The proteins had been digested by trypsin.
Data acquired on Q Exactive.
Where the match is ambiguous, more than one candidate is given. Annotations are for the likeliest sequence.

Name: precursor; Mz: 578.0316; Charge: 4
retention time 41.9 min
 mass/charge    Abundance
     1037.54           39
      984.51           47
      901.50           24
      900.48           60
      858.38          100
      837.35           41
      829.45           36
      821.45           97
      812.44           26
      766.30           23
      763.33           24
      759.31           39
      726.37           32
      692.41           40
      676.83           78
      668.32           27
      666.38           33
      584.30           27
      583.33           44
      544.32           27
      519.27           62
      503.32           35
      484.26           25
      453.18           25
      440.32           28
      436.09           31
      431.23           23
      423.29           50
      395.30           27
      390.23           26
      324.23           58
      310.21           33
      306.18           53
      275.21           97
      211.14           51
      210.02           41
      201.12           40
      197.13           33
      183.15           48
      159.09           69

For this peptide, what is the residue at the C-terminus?
K (lysine).

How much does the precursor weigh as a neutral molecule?
(m/z − 1.00728) × 4 = 2308.097 Da.

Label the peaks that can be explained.
159.09	imm. W
183.15	int PL-CO
197.13	b2
211.14	int PL
275.21	y2
310.21	b3
324.23	int PLL
390.23	y3
395.30	a4
423.29	b4
436.09	int C[Carbamidomethyl]C[Carbamidomethyl]D
453.18	int WEH
484.26	int PLLC[Carbamidomethyl]
503.32	y4
519.27	y8^2+
583.33	b5
666.38	y5
668.32	y10-NH3^2+
676.83	y10^2+
726.37	y11^2+
759.31	int PLLC[Carbamidomethyl]C[Carbamidomethyl]D
829.45	y6
858.38	b7
900.48	y7
1037.54	y8

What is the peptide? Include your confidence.
VPLLC[Carbamidomethyl]C[Carbamidomethyl]DVWEHAYYLDKK (98%)

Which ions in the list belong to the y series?
y2, y3, y4, y5, y6, y7, y8, y10 and y11.

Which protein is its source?
Superoxide dismutase [Fe] (TGGT1_316330, S7UM71), residues 240 to 257.

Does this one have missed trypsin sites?
Missed cleavages: 1; C-terminal to K17.

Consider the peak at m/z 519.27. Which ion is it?
m/z 519.27 is assigned as y8^2+, that is, the last 8 residues (HAYYLDKK), charge 2+.